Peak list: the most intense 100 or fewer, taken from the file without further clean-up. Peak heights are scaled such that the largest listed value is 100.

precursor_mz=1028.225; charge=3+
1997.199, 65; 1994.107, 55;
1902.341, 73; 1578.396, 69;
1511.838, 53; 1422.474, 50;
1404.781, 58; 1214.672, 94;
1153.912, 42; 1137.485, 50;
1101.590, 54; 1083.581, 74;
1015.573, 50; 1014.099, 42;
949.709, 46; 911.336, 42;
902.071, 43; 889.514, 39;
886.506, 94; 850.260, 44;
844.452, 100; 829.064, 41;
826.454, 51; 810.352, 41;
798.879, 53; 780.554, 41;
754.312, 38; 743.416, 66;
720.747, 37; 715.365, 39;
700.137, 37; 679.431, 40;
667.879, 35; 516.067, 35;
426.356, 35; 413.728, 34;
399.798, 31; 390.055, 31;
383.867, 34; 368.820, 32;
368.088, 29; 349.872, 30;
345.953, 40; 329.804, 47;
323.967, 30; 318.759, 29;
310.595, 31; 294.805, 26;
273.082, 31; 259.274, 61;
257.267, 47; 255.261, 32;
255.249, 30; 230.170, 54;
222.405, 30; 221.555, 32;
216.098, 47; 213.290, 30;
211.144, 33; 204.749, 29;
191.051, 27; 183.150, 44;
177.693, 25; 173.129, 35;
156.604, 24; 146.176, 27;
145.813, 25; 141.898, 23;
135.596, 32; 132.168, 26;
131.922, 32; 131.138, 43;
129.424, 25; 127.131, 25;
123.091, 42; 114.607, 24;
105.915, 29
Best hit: (tmt)-LDN(deam)GLTVASLENNSPISQIALVVNAGSR (prob. 55%); else something else (prob. 45%)
Precursor neutral mass: 3081.653 Da
Fragment ions: y9 = 886.506; y15 = 1511.838; b5 = 743.416; b6 = 844.452; b9 = 1101.590; b10 = 1214.672; b6-H2O = 826.454; b9-H2O = 1083.581; cleaved tag = 230.170; reporter = 127.131; reporter = 131.138

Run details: Sample origin: Mytilus galloprovincialis. Sample details: material: oocytes; multiplexed conditions: seawater control, DMSO 1.5 M, ethylene glycol 1.5 M, each cryoprotectant with flash freezing or monitored slow freezing; fraction: 6. The protease used was trypsin. Acquired on LTQ Orbitrap Elite.